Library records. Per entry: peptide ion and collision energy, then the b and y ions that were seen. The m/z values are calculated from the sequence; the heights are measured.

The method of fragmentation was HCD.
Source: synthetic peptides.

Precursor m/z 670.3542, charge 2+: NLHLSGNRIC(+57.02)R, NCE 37
175.119 = 100 y1+
365.193 = 64 b3+
478.277 = 10 b4+
488.261 = 9 y8++
556.791 = 44 y9++
613.333 = 13 y10++
862.431 = 17 y7+
975.515 = 12 y8+
1005.559 = 9 b9+

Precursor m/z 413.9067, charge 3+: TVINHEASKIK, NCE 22
147.113 = 3 y1+
201.123 = 17 b2+
260.197 = 1 y2+
406.735 = 4 y7++
463.756 = 7 y8++
520.298 = 100 y9++
546.361 = 2 y5+
569.833 = 9 y10++
675.404 = 1 y6+
812.462 = 1 y7+

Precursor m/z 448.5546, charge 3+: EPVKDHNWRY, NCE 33
182.081 = 11 y1+
227.103 = 2 b2+
338.182 = 20 y2+
388.185 = 66 y5++
410.701 = 4 b7++
445.699 = 26 y6++
454.266 = 2 b4+
509.746 = 65 y7++
524.262 = 68 y3+
559.281 = 39 y8++
581.791 = 10 b9++
607.807 = 6 y9++
638.305 = 100 y4+
775.363 = 26 y5+
890.390 = 30 y6+
1018.485 = 4 y7+

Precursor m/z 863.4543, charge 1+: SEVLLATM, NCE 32
150.058 = 3 y1+
217.082 = 40 b2+
251.106 = 9 y2+
316.150 = 100 b3+
322.143 = 1 y3+
429.234 = 39 b4+
435.227 = 1 y4+
542.318 = 8 b5+
548.311 = 1 y5+
613.356 = 3 b6+
714.403 = 1 b7+

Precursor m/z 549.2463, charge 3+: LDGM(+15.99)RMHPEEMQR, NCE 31
175.119 = 12 y1+
229.118 = 6 b2+
303.178 = 3 y2+
395.182 = 100 y6++
429.191 = 7 b7++
434.218 = 8 y3+
542.239 = 3 b9++
563.261 = 26 y4+
606.760 = 3 b10++
692.303 = 22 y5+
709.310 = 16 y11++
720.317 = 2 b6+
766.824 = 20 y12++
789.356 = 33 y6+
857.376 = 30 b7+

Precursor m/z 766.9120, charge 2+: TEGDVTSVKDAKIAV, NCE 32
118.086 = 7 y1+
189.123 = 25 y2+
231.098 = 100 b2+
288.119 = 18 b3+
302.207 = 9 y3+
403.146 = 83 b4+
430.302 = 13 y4+
501.340 = 10 y5+
502.214 = 26 b5+
516.308 = 6 y10++
565.843 = 7 y11++
603.262 = 10 b6+
616.312 = 16 b12++
623.356 = 4 y12++
651.867 = 21 y13++
672.854 = 58 b13++
708.372 = 42 b14++
716.388 = 7 y14++
744.461 = 26 y7+
789.362 = 5 b8+
930.562 = 22 y9+
1031.609 = 40 y10+
1032.484 = 12 b10+
1103.521 = 27 b11+
1130.678 = 9 y11+
1231.616 = 24 b12+
1302.726 = 16 y13+